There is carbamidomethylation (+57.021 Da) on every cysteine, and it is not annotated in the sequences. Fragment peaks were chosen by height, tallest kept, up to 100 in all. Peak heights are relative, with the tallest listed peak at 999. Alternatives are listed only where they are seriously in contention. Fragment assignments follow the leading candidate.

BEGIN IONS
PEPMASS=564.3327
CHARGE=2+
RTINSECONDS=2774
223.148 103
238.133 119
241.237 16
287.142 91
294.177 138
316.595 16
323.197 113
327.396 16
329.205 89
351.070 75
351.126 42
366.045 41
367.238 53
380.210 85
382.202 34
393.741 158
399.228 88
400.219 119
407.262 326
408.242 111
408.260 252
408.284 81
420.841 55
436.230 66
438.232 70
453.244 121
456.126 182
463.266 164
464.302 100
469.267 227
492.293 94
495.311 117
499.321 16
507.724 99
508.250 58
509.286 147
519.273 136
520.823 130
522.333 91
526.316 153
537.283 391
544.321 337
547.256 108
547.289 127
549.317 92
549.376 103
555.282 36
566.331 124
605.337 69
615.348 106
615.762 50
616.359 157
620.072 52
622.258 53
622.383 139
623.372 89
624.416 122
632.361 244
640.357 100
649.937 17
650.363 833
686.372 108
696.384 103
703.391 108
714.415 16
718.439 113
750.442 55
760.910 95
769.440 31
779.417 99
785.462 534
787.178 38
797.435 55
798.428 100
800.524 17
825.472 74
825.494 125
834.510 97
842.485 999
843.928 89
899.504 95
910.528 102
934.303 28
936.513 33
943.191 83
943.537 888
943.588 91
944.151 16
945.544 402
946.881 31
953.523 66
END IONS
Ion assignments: 294.177: y(2); 382.202: b(5)-H2O; 400.219: b(5); 407.262: y(3); 463.266: y(9)-H2O^2; 544.321: y(4); 566.331: b(7)-H2O; 615.348: y(5); 703.391: b(8)-H2O; 785.462: y(7); 825.472: y(8)-NH3; 842.485: y(8); 943.537: y(9)
Suggested sequence: ALTGGIAHLFK 99%
Theoretical neutral mass: 1126.6499 Da | Precursor mass error: +0.9 ppm | Intensity explained: 32% | Protein match: Dihydrolipoyl dehydrogenase, mitochondrial (DLD, P09622) | Residues: 133-143 | Species: Homo sapiens | Precursor neutral mass: 1126.651 Da | Order taken from the database: A1-L2, F10-K11

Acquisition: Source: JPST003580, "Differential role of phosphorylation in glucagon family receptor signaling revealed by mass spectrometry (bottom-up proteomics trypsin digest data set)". The biological material was derived from Homo sapiens. FreeStyle 293-F lysates; anti-FLAG (or streptavidin) enrichment on AssayMap Bravo; reduction, alkylation, trypsin/Lys-C digest; nanoElute C18 80 min gradient on timsTOF Pro, DDA-PASEF and DIA-PASEF; Mascot search and Skyline quantification. Experimental condition: strain: FreeStyle 293-F; material: cells; treatment: vehicle (DMSO); time: 10 min. Proteolysis was carried out with trypsin.